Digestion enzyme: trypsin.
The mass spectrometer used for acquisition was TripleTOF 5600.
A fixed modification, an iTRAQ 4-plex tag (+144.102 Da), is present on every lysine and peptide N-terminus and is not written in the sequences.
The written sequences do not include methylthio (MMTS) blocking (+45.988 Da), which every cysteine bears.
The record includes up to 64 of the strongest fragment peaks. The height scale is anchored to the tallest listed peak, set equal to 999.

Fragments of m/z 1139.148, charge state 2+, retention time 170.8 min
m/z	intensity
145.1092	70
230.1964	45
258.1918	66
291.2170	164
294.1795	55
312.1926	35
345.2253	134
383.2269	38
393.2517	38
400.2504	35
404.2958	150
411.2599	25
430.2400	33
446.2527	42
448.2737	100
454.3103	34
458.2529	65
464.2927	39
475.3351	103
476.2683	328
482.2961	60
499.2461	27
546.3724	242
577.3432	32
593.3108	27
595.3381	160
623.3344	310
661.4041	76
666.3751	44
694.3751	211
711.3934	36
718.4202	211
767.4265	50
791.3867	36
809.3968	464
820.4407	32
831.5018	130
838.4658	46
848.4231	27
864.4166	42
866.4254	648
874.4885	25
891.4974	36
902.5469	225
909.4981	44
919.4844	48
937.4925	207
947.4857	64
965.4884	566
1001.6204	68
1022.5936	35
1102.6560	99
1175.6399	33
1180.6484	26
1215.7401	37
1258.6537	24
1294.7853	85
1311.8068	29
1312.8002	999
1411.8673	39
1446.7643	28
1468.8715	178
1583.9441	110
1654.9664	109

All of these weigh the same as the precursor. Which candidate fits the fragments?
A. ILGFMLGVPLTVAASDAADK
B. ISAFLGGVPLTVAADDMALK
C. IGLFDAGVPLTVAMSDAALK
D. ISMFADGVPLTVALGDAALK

D; ISMFADGVPLTVALGDAALK.

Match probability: 0.99
Peak identities:
- 145.11: tag ion
- 230.20: a1
- 258.19: b1
- 291.22: y1
- 294.18: int. PLT-H2O
- 312.19: int. PLT
- 345.23: b2
- 404.30: y2
- 411.26: int. VPLT
- 448.27: a3
- 458.25: b3-H2O
- 475.34: y3
- 476.27: b3
- 482.30: int. PLTVA
- 546.37: y4
- 595.34: a4
- 623.33: b4
- 661.40: y5
- 666.38: a5
- 694.38: b5
- 718.42: y6
- 791.39: b6-H2O
- 809.40: b6
- 831.50: y7
- 848.42: b7-H2O
- 866.43: b7
- 902.55: y8
- 937.49: a8
- 947.49: b8-H2O
- 965.49: b8
- 1001.62: y9
- 1102.66: y10
- 1175.64: b10
- 1215.74: y11
- 1258.65: b11-H2O
- 1294.79: y12-H2O
- 1312.80: y12
- 1411.87: y13
- 1446.76: b13
- 1468.87: y14
- 1583.94: y15
- 1654.97: y16